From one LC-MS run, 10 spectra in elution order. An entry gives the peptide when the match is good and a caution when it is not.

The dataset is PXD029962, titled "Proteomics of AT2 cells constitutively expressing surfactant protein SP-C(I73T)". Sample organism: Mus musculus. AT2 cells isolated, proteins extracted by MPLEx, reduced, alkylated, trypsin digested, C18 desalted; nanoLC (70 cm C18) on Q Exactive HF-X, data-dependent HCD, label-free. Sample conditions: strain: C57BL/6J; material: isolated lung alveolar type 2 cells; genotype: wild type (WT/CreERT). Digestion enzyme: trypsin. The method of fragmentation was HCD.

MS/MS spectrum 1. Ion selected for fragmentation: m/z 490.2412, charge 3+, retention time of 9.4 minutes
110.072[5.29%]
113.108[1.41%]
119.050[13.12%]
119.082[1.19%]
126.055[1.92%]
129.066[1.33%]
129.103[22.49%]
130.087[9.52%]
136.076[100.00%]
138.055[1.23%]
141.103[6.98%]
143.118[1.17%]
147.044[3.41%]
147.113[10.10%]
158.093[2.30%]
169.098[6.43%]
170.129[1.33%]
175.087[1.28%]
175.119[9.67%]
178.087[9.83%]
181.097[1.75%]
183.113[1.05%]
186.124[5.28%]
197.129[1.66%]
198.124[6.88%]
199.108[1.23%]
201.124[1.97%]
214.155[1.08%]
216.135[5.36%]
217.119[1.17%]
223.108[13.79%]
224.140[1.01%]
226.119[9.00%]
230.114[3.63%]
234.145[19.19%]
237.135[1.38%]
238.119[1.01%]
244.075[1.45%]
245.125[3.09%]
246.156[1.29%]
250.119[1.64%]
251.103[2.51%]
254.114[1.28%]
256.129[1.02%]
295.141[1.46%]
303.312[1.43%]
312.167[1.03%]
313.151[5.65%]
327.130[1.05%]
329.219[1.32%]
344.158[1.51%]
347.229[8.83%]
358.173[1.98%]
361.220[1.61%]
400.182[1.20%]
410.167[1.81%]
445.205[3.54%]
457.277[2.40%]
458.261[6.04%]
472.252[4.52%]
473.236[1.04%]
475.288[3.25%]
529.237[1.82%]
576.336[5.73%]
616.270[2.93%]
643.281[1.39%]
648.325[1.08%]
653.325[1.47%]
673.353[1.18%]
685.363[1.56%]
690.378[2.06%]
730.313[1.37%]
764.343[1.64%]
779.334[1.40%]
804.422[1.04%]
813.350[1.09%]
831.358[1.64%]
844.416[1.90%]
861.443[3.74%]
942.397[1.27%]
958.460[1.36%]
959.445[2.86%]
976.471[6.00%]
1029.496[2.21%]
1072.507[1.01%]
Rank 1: YSGK[Carbamidomethyl]DGNNTQLSK, medium, 70%
Fragment matches:
mz,ion
129.103,y1-H2O
130.087,y1-NH3
136.076,Imm-Y
147.113,y1
183.113,internal LS-H2O
201.124,internal LS
216.135,y2-H2O
217.119,y2-NH3
223.108,a2
230.114,internal TQ
234.145,y2
238.119,b4-H2O++
251.103,b2
329.219,y3-H2O
344.158,internal NTQ
347.229,y3
358.173,internal GK[Carbamidomethyl]D
445.205,internal SGK[Carbamidomethyl]D
457.277,y4-H2O
458.261,y4-NH3
475.288,y4
576.336,y5
653.325,y12++
673.353,y6-NH3
690.378,y6
779.334,b7
804.422,y7
844.416,y8-NH3
861.443,y8
958.460,y9-H2O
959.445,y9-NH3
976.471,y9

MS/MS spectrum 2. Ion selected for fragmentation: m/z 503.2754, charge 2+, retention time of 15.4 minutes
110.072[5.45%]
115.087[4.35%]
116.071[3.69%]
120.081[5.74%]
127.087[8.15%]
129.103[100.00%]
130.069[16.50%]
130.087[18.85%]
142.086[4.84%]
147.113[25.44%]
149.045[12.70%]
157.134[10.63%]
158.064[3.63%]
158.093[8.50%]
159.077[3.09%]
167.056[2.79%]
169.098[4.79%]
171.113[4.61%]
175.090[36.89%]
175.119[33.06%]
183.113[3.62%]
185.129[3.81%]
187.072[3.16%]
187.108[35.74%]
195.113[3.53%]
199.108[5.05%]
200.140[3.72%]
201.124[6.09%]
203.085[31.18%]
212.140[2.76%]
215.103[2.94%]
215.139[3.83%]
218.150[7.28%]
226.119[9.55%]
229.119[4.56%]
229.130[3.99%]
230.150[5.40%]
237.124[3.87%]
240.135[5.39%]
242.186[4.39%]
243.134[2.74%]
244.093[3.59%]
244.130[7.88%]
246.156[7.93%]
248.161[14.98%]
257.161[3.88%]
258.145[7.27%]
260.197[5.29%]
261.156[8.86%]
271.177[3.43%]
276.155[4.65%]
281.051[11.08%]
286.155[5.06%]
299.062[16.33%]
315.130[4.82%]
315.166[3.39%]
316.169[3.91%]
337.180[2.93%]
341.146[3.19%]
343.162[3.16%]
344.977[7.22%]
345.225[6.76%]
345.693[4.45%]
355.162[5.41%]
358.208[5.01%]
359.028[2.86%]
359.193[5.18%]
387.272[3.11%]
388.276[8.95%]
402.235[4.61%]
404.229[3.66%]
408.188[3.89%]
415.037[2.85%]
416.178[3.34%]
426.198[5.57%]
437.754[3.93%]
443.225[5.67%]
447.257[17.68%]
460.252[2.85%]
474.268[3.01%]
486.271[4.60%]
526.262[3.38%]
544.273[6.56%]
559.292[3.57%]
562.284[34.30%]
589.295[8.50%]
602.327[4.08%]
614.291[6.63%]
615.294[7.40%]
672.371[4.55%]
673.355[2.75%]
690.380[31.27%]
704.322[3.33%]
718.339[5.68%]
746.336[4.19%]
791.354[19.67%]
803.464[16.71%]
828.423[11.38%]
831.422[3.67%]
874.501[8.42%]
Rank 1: MAIKDAQTK, high, 99%
Modifications: none
Protein match: Keratin, type II cytoskeletal 8 (Krt8, P11679)
Taxon: Mus musculus
Fragment matches:
mz,ion
129.103,y1-H2O
130.087,y1-NH3
147.113,y1
175.090,a2
203.085,b2
230.150,y2-H2O
248.161,y2
315.130,internal DAQ
315.166,internal KDA
316.169,b3
337.180,y6-NH3++
345.693,y6++
358.208,y3-H2O
359.193,y3-NH3
402.235,y7++
416.178,internal DAQT
437.754,y8++
443.225,internal KDAQ
447.257,y4
544.273,y5-H2O
559.292,b5
562.284,y5
672.371,y6-H2O
673.355,y6-NH3
690.380,y6
803.464,y7
874.501,y8

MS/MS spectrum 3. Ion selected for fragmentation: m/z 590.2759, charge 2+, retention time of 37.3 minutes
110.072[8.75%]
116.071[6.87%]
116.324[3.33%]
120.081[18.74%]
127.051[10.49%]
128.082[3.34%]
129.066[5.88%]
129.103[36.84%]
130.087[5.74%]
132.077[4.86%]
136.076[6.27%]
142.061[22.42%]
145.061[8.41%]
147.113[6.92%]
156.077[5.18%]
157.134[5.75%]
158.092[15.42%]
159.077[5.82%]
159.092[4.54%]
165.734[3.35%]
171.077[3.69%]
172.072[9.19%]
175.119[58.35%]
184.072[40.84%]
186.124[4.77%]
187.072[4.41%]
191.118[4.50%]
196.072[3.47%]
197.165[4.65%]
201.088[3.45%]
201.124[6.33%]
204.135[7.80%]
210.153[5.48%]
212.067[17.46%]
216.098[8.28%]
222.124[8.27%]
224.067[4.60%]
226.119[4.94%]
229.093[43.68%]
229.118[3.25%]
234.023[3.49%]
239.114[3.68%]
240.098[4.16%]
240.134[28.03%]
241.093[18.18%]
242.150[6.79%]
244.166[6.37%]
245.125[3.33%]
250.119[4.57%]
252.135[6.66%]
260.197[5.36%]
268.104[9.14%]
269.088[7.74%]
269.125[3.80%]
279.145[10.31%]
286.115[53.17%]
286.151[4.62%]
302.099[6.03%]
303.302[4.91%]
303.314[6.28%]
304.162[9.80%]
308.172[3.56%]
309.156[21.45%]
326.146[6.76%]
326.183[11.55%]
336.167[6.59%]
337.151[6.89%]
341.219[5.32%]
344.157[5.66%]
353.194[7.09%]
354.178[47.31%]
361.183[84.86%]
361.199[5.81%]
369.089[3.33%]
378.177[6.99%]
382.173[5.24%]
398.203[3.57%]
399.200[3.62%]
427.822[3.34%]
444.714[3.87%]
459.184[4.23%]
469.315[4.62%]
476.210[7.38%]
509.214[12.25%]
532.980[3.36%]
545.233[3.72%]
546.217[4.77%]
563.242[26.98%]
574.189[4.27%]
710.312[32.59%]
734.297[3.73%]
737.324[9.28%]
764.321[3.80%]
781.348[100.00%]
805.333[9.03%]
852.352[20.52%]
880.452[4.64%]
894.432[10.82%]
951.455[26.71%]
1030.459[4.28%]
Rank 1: [Carbamidomethyl]-GNGIAFSDGER, medium, 65%
Fragment matches:
mz,ion
120.081,Imm-F
158.092,y1-NH3
159.077,internal GE-CO
172.072,internal NG
175.119,y1
187.072,internal GE
212.067,b2-NH3
229.093,b2
242.150,internal GIA
268.104,b3-H2O
269.088,b3-NH3
286.115,b3
286.151,y2-H2O
302.099,internal DGE
304.162,y2
344.157,y3-NH3
361.183,y3
382.173,b4-NH3
399.200,b4
459.184,y4-NH3
476.210,y4
545.233,y5-H2O
546.217,y5-NH3
563.242,y5
710.312,y6
764.321,y7-NH3
781.348,y7
894.432,y8
951.455,y9

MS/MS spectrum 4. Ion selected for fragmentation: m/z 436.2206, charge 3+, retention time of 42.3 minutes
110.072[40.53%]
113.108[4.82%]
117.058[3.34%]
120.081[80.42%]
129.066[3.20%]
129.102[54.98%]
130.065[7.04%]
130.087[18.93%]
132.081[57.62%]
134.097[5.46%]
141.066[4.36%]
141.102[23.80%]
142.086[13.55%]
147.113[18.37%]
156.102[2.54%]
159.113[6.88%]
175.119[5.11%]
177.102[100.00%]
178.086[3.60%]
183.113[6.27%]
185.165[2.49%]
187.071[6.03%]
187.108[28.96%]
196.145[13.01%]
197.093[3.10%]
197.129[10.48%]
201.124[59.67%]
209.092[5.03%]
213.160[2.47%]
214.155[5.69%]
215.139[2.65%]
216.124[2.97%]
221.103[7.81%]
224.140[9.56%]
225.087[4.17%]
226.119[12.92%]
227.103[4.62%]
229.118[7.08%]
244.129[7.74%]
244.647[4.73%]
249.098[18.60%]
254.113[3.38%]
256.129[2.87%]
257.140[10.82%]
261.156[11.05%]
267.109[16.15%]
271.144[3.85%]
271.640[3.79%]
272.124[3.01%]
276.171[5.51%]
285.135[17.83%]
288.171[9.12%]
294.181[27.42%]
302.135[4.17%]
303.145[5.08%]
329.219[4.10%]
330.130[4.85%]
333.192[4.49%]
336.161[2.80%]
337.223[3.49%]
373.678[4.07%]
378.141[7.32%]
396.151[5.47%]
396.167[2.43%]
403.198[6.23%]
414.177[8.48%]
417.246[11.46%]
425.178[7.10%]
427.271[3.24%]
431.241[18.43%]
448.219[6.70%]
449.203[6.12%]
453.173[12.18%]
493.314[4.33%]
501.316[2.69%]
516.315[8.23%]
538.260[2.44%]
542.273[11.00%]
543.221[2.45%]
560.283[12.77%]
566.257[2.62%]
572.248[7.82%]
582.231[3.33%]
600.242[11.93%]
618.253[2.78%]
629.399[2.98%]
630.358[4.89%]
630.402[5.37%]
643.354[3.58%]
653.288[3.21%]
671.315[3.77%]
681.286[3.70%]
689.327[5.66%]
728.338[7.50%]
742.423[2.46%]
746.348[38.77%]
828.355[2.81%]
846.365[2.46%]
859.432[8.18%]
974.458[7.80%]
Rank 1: KFGDAVVQS[Dehydrated]DMK, very low, 20%; KFGDAVVQSD[Dehydrated]MK, very low, 10%
Fragment matches, assuming the first:
mz,ion
120.081,Imm-F
129.102,y1-H2O
130.087,y1-NH3
147.113,y1
197.093,y3++
276.171,b2
333.192,b3
336.161,y6-H2O++
448.219,b4
572.248,y5-H2O
671.315,y6-H2O
689.327,y6
859.432,y8
974.458,y9

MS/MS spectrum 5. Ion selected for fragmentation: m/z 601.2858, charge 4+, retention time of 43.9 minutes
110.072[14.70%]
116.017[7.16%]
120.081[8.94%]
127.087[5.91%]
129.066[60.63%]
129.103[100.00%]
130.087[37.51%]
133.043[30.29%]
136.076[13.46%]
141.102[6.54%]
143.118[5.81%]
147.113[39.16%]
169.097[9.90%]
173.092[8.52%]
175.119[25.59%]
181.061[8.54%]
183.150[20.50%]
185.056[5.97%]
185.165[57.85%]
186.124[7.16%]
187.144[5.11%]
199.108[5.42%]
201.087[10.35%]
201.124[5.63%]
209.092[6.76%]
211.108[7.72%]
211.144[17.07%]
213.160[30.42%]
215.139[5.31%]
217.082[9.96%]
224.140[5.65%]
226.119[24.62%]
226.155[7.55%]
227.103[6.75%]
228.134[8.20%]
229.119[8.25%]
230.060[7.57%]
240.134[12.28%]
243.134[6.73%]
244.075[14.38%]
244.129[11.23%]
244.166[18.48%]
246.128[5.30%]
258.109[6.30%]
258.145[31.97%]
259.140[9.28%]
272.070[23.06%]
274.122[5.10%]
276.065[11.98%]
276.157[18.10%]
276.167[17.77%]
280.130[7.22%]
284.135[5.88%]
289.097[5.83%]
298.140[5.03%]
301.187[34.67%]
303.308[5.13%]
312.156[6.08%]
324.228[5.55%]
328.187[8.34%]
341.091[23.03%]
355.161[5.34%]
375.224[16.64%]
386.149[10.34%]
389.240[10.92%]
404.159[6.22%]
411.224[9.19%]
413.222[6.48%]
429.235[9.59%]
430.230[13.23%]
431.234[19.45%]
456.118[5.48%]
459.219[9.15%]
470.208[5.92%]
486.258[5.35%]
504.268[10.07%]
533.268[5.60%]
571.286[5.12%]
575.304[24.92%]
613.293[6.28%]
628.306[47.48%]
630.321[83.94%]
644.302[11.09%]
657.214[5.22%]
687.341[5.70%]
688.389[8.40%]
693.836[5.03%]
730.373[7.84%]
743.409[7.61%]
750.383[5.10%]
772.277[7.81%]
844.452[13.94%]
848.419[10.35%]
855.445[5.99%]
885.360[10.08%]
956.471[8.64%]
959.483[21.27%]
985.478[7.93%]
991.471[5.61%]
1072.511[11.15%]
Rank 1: EC[Carbamidomethyl]C[Carbamidomethyl]DKPLLEK[Carbamidomethyl]SHC[Carbamidomethyl]IAEVEK, medium, 65%; EC[Carbamidomethyl]C[Carbamidomethyl]DKPLLE[Carbamidomethyl]KSHC[Carbamidomethyl]IAEVEK, very low, 10%
Fragment matches, assuming the first:
mz,ion
110.072,Imm-H
129.103,y1-H2O
130.087,y1-NH3
133.043,Imm-C(cam)
147.113,y1
258.145,y2-H2O
272.070,b2-H2O
276.157,y2
324.228,internal PLL
375.224,y3
404.159,internal C[Carbamidomethyl]DK
486.258,y4-H2O
504.268,y4
575.304,y5
688.389,y6
693.836,y11++
750.383,y12++
772.277,b6-H2O
848.419,y7
855.445,y14++
885.360,b7-H2O
985.478,y8
1072.511,y9

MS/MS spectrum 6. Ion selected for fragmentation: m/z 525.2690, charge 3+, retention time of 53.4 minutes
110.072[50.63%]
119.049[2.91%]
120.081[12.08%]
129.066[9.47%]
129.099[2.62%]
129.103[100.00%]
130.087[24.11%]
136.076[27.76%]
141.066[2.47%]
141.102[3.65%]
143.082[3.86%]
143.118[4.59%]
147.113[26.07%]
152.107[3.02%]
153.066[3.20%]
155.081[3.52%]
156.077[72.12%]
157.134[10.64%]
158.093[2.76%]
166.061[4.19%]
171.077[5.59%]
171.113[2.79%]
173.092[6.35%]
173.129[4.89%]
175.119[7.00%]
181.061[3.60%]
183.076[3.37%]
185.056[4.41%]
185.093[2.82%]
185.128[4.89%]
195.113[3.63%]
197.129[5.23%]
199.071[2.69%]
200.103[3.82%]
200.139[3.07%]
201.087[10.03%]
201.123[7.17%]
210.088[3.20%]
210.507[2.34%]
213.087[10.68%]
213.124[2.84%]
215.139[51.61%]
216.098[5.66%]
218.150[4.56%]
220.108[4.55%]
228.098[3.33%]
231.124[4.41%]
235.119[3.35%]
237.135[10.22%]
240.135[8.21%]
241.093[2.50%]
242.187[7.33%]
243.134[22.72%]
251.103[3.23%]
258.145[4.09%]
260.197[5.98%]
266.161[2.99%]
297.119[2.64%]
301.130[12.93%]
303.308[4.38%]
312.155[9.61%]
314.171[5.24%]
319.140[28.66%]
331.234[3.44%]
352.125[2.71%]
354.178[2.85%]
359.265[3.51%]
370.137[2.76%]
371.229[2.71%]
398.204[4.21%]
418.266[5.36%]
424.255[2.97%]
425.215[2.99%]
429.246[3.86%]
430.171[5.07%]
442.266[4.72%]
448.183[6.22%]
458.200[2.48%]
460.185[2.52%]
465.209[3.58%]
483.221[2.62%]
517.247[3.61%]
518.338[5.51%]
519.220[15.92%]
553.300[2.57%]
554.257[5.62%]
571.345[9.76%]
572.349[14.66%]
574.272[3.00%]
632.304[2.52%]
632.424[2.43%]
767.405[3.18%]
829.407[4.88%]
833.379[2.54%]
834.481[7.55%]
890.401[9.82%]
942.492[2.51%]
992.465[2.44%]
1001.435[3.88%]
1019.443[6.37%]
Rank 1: LEALKEGGGSLAEYH, high, 99%
Modifications: none
Protein match: Apolipoprotein A-I (APOA1, P15497)
Taxon: Bos taurus
Fragment matches:
mz,ion
110.072,Imm-H
136.076,Imm-Y
156.077,y1
215.139,a2
240.135,internal GSL-H2O
243.134,b2
258.145,internal GSL
301.130,y2-H2O
314.171,b3
319.140,y2
371.229,internal LKE
430.171,y3-H2O
442.266,internal EALK
448.183,y3
519.220,y4
574.272,y11++
632.304,y5
833.379,y8
890.401,y9
942.492,b10
1001.435,y10-H2O
1019.443,y10

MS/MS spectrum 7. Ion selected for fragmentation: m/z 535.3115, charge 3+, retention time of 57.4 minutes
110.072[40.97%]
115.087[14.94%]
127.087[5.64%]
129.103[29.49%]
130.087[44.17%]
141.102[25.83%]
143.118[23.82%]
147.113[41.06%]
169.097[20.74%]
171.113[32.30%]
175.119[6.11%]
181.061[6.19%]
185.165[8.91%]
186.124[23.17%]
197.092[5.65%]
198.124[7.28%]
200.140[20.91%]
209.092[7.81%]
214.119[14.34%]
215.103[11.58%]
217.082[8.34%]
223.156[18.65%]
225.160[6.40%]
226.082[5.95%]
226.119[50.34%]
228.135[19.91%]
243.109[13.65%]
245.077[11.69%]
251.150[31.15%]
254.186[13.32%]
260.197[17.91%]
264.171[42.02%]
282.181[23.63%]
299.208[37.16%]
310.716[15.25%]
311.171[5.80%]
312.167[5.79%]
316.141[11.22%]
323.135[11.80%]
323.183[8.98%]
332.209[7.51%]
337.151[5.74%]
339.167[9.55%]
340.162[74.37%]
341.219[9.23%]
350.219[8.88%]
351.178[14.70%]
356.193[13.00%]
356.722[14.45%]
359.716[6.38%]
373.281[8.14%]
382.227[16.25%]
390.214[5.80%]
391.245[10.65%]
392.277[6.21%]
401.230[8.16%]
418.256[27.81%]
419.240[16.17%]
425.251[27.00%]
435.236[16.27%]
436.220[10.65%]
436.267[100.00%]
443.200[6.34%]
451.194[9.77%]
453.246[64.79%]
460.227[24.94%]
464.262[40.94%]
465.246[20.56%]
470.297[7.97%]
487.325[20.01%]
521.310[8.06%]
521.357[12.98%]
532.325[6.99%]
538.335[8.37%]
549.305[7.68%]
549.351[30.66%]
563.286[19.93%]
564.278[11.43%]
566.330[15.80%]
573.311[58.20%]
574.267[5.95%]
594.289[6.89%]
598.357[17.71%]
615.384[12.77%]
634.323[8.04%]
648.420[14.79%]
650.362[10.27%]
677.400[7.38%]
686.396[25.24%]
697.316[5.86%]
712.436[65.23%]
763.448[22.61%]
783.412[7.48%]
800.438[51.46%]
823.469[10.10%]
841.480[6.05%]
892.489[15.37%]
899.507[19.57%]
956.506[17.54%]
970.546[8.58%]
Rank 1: [Carbamidomethyl]-LKHLVDEPQNLIK, medium, 65%; LK[Carbamidomethyl]HLVDEPQNLIK, very low, 20%
Protein match: Albumin (ALB, P02769)
Taxon: Bos taurus
Fragment matches, assuming the first:
mz,ion
110.072,Imm-H
129.103,y1-H2O
130.087,y1-NH3
141.102,b2-H2O++
143.118,a1
147.113,y1
171.113,b1
260.197,y2
282.181,b2-NH3
299.208,b2
340.162,internal PQN
341.219,internal NLI
350.219,internal HLV
356.193,internal QNL
356.722,y6++
373.281,y3
382.227,b6++
418.256,b3-H2O
419.240,b3-NH3
436.267,b3
453.246,internal PQNL
465.246,internal HLVD
470.297,y4-NH3
487.325,y4
521.357,a4
532.325,b4-NH3
549.351,b4
566.330,internal PQNLI
598.357,y5-NH3
615.384,y5
648.420,b5
712.436,y6
763.448,b6
823.469,y7-H2O
841.480,y7
892.489,b7
956.506,y8

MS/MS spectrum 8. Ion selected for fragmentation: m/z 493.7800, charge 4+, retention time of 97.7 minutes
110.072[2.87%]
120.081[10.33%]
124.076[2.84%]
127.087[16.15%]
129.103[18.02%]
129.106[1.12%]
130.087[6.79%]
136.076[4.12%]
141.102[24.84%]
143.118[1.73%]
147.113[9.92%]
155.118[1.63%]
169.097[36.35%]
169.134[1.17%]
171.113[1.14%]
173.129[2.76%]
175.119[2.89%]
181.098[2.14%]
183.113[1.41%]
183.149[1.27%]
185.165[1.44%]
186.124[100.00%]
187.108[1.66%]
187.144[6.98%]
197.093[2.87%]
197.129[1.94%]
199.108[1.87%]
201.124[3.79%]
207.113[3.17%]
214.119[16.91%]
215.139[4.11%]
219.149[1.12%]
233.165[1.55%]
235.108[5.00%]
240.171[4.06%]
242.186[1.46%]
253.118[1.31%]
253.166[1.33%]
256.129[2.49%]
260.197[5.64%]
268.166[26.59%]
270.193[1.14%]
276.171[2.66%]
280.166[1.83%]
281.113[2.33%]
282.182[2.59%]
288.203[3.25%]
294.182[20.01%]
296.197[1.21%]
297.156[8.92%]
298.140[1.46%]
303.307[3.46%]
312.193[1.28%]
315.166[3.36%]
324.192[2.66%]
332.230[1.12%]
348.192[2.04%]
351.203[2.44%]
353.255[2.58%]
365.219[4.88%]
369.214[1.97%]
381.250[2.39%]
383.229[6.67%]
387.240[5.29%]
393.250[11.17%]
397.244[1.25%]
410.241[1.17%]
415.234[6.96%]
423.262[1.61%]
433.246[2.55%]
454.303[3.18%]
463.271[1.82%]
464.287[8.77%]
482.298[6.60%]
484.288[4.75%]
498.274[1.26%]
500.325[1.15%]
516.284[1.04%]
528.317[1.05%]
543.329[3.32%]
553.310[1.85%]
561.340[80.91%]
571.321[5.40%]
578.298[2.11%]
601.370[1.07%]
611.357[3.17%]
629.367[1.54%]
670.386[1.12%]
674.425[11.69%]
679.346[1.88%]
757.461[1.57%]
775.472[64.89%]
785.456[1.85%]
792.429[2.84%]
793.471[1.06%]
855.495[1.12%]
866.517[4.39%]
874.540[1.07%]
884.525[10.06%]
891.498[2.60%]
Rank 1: IRVN[Deamidated]SVNPTVVLTDMGKK, fairly high, 90%
Modifications: deamidation on N4
Protein match: Carbonyl reductase [NADPH] 2 (Cbr2, P08074)
Taxon: Mus musculus
Fragment matches:
mz,ion
127.087,b2-NH3++
129.103,y1-H2O
130.087,y1-NH3
147.113,y1
253.166,b2-NH3
270.193,b2
332.230,y3
463.271,y4
484.288,b4
543.329,a5
553.310,b5-H2O
571.321,b5
578.298,y5
670.386,b6
679.346,y6
792.429,y7
891.498,y8

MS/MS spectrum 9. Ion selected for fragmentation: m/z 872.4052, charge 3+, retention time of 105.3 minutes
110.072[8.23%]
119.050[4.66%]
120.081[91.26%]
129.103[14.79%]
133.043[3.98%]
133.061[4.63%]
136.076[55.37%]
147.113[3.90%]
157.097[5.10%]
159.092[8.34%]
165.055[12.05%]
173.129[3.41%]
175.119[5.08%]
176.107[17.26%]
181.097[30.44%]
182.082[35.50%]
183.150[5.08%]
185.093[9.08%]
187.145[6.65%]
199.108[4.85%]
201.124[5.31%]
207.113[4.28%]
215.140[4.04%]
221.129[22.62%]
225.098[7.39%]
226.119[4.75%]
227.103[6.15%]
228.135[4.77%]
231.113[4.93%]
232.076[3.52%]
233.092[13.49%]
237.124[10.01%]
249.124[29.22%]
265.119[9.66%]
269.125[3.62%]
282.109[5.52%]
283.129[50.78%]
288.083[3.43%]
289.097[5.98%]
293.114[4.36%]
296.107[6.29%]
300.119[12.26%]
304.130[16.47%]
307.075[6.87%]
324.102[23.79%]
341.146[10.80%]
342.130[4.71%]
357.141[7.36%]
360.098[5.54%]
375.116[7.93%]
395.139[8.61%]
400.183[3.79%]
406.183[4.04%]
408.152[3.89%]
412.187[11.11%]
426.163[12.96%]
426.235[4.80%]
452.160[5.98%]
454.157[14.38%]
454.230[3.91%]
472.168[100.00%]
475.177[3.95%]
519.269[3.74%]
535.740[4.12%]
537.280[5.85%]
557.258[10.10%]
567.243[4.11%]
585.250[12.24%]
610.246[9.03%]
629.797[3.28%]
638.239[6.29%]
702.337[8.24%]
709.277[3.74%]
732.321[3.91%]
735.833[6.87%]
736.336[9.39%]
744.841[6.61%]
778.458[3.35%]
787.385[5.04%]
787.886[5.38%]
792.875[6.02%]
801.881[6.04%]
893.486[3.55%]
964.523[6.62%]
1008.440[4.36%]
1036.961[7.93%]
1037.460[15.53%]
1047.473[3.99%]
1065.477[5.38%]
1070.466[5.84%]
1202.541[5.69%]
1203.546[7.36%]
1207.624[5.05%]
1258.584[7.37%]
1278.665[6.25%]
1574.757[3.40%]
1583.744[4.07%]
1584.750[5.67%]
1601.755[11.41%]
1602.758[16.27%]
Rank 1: YC[Carbamidomethyl]AGWADKIHGQTIPSDGDIFTY, high, 99%
Modifications: carbamidomethylation on C2
Protein match: Aldehyde dehydrogenase 1A1 (Aldh1a1, P24549)
Taxon: Mus musculus
Fragment matches:
mz,ion
110.072,Imm-H
120.081,Imm-F
133.043,Imm-C(cam)
136.076,Imm-Y
159.092,Imm-W
182.082,y1
265.119,y2-H2O
282.109,internal PSD-H2O
283.129,y2
288.083,internal DGD
289.097,internal C[Carbamidomethyl]AG
296.107,a2
300.119,internal PSD
324.102,b2
357.141,internal PSDG
375.116,internal SDGD
395.139,b3
412.187,y3-H2O
452.160,b4
472.168,internal PSDGD
475.177,internal C[Carbamidomethyl]AGW
585.250,internal PSDGDI
610.246,a5
638.239,b5
709.277,b6
735.833,b13-H2O++
736.336,b13-H2O++ isotope
744.841,b13++
792.875,b14-NH3++
1036.961,b19++
1037.460,b19++ isotope
1047.473,b9-H2O
1065.477,b9
1202.541,b10
1203.546,b10 isotope
1583.744,b14-H2O
1584.750,b14-H2O isotope
1601.755,b14
1602.758,b14 isotope

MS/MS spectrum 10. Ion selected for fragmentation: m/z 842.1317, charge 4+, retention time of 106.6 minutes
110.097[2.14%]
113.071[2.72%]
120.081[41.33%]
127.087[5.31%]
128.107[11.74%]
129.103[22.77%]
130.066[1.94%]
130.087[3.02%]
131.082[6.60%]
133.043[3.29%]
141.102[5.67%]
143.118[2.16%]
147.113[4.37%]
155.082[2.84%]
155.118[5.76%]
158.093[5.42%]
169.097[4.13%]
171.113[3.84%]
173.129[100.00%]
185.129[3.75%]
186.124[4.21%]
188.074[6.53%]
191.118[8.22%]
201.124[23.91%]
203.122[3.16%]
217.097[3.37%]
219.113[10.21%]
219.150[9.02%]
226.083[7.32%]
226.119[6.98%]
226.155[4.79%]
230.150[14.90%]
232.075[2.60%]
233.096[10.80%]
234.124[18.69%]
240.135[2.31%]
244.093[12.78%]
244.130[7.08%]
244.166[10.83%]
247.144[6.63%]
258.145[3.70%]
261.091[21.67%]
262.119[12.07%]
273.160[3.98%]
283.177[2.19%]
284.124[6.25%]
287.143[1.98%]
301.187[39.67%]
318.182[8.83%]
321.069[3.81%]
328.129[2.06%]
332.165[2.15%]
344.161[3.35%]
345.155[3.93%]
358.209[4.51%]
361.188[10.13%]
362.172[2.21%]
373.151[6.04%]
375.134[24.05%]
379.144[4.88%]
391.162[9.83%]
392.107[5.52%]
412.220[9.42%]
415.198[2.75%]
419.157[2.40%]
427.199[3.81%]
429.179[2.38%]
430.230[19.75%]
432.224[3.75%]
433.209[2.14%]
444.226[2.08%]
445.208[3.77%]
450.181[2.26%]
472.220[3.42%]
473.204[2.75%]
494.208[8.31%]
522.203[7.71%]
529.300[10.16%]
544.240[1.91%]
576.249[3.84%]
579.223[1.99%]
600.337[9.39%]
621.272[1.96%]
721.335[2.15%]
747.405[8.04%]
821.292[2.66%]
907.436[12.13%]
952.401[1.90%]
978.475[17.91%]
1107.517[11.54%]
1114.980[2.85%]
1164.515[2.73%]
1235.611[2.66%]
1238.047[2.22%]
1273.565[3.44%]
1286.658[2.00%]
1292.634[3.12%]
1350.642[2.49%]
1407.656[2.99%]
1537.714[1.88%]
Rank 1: TVMENFVAFVDK[Carbamidomethyl]C[Carbamidomethyl]C[Carbamidomethyl]AADDKEAC[Carbamidomethyl]FAVEGPK, very low, 30%; TVMENFVAFVDKC[Carbamidomethyl]C[Carbamidomethyl]AADDK[Carbamidomethyl]EAC[Carbamidomethyl]FAVEGPK, very low, 25%; TVME[Carbamidomethyl]NFVAFVDKC[Carbamidomethyl]C[Carbamidomethyl]AADDKEAC[Carbamidomethyl]FAVEGPK, very low, 5%
Fragment matches, assuming the first:
mz,ion
120.081,Imm-F
127.087,internal GP-CO
129.103,y1-H2O
130.087,y1-NH3
133.043,Imm-C(cam)
143.118,internal VA-CO
147.113,y1
155.082,internal GP
171.113,internal VA
173.129,a2
191.118,internal AF-CO
201.124,b2
219.113,internal AF
219.150,internal FV-CO
226.083,internal EN-H2O
226.155,y2-H2O
230.150,internal KE-CO
232.075,internal C[Carbamidomethyl]A
233.096,internal ME-CO
234.124,internal NF-CO
240.135,internal KE-H2O
244.093,internal EN
244.130,internal DK
244.166,y2
247.144,internal FV
258.145,internal KE
261.091,internal ME
262.119,internal NF
283.177,y3-H2O
284.124,internal EGP
301.187,y3
318.182,internal FVA
321.069,internal C[Carbamidomethyl]C[Carbamidomethyl]
332.165,b3
361.188,internal NFV
362.172,internal FVD
373.151,internal ENF-H2O
375.134,internal MEN
379.144,internal AC[Carbamidomethyl]F
391.162,internal ENF
392.107,internal C[Carbamidomethyl]C[Carbamidomethyl]A
412.220,y4-H2O
430.230,y4
432.224,internal NFVA
433.209,internal AFVD
450.181,internal AC[Carbamidomethyl]FA
522.203,internal MENF
529.300,y5
600.337,y6
747.405,y7
907.436,y8
978.475,y9
1107.517,y10
1235.611,y11
1350.642,y12